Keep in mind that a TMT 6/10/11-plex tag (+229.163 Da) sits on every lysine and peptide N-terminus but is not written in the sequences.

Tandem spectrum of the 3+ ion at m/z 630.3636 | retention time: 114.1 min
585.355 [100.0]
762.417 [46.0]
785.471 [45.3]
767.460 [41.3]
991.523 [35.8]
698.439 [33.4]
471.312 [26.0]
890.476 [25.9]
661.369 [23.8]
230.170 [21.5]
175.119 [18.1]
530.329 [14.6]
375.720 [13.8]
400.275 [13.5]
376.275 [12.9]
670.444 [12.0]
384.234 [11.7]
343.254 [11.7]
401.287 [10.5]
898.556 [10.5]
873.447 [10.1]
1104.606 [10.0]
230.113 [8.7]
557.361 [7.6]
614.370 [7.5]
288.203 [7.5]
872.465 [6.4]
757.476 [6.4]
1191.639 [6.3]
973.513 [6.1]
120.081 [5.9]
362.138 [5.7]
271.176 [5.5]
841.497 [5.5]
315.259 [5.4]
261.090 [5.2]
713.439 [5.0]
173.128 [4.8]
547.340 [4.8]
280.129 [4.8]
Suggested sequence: LGANLSLTQTMEIIR
Posterior probability: 99%
Next best: none
Modifications: only the fixed ones | Molecular formula: C79[13C]4H146N21[15N]O25S | Monoisotopic mass: 1888.0655 Da | Intensity explained: 88% | Bond coverage: 14 of 14 | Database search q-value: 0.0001 | Precursor neutral mass: 1888.069 Da | Stretches of unproven order: none
Matched peaks: 175.119: y1 | 288.203: y2 | 401.287: y3 | 530.329: y4 | 661.369: y5 | 762.417: y6 | 890.476: y7 | 991.523: y8 | 1104.606: y9 | 1191.639: y10 | 343.254: b1 | 400.275: b2 | 471.312: b3 | 585.355: b4 | 698.439: b5 | 785.471: b6 | 898.556: b7 | 271.176: y2-NH3 | 872.465: y7-H2O | 873.447: y7-NH3 | 973.513: y8-H2O | 767.460: b6-H2O | 315.259: a1 | 557.361: a4 | 670.444: a5 | 757.476: a6 | 230.113: int(TQ) | 261.090: int(ME) | 362.138: int(TME) | 230.170: intact tag

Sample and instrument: organism=Drosophila melanogaster. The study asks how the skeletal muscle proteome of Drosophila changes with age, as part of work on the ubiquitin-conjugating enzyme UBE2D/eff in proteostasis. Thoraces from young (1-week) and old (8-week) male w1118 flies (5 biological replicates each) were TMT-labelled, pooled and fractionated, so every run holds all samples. Sample conditions: run type: fraction series; strain: w1118; material: thorax (skeletal muscle), male; mixed conditions: age 1 week and 8 weeks; fraction: 6. Digestion enzyme: trypsin. Mass spectrometer Orbitrap Fusion, fragmentation HCD.